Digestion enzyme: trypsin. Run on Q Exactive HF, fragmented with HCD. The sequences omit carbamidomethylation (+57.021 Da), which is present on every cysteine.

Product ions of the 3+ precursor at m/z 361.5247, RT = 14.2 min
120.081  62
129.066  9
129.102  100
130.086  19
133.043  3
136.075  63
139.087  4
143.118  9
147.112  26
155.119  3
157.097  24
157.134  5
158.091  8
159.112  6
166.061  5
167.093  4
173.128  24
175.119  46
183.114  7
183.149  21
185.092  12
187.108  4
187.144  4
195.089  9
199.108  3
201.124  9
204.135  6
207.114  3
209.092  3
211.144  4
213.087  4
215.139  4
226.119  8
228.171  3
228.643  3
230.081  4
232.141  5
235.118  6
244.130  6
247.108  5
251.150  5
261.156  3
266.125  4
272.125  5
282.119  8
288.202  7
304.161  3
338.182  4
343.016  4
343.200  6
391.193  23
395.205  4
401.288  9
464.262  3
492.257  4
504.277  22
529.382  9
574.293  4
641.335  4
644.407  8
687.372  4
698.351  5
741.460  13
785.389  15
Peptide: SPISGHISER
Certainty: very strong, 99%
Modified residues: none | Elemental formula: C45H75N15O16 | Monoisotopic mass: 1081.5516 Da | Precursor error: +0.6 ppm | Stretches of unproven order: S1-P2
Fragment ions: a_2 157.097, y_1-NH3 158.091, y_1 175.119, b_2 185.092, y_4-NH3++ 244.130, internal-SGH 282.119, y_2 304.161, internal-HIS 338.182, y_3 391.193, internal-ISGH 395.205, internal-PISGH 492.257, y_4 504.277, y_5 641.335, y_6 698.351, y_7 785.389